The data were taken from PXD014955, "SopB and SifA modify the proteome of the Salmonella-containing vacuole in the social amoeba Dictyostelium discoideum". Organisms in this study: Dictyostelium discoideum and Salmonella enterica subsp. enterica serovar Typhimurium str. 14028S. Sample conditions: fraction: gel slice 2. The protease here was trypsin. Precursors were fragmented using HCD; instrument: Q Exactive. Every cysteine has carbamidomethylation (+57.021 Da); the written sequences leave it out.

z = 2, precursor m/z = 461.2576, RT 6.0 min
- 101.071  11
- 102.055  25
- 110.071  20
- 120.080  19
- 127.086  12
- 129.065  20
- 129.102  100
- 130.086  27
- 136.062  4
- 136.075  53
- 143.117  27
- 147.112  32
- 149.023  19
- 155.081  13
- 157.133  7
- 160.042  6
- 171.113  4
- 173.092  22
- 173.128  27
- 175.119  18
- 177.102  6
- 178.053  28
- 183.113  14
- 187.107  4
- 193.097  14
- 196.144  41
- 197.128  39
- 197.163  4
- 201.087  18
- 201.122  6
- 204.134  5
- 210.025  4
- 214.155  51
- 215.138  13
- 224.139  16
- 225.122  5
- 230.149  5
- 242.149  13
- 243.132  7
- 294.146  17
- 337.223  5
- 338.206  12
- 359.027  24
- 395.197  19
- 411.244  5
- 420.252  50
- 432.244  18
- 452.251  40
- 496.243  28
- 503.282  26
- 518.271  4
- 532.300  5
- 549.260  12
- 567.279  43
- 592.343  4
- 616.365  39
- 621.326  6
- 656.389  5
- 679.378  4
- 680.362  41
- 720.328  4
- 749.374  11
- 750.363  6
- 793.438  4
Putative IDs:
1. QILATTM(+15.99)K (99%)
Mods: oxidation on M7
Share of listed intensity explained: 48%
Source protein: WD40 repeat-containing protein (DDB_G0293070, Q54CB5)
Protein positions: 1712-1719
Measured neutral mass: 920.501 Da
Residues the ladder does not order: none
Peak identities: a1 = 101.071, y1-H2O = 129.102, y1-NH3 = 130.086, y1 = 147.112, a2 = 214.155, b2-H2O = 224.139, b2-NH3 = 225.122, y2-CH4SO = 230.149, b2 = 242.149, y2 = 294.146, b3-H2O = 337.223, b3-NH3 = 338.206, y3 = 395.197, y4-CH4SO = 432.244, p-H2O++ = 452.251, y4 = 496.243, y5-CH4SO = 503.282, y5-H2O = 549.260, y5 = 567.279, y6-CH4SO = 616.365, y6 = 680.362, y7 = 793.438